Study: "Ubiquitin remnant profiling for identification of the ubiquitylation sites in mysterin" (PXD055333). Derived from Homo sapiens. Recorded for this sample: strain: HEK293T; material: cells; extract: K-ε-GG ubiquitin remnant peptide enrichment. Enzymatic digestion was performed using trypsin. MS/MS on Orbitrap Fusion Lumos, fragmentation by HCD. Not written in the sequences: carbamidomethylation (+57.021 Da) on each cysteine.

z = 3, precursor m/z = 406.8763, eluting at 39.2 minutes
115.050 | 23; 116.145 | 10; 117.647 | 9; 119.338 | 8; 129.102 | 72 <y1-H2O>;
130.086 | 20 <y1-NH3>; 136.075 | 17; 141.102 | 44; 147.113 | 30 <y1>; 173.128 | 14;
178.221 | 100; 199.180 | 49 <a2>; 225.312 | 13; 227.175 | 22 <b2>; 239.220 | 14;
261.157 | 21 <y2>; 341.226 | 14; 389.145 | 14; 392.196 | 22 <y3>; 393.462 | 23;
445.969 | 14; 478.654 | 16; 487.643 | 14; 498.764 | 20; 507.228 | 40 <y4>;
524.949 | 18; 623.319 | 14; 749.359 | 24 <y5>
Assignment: LLNEK[GG]DMNK
Probability: 99%
Precursor error: -0.3 ppm
Share of listed intensity explained: 43%
Bonds covered: 6 of 8
Source protein: Wings apart-like protein homolog (WAPL, Q7Z5K2)
Species: Homo sapiens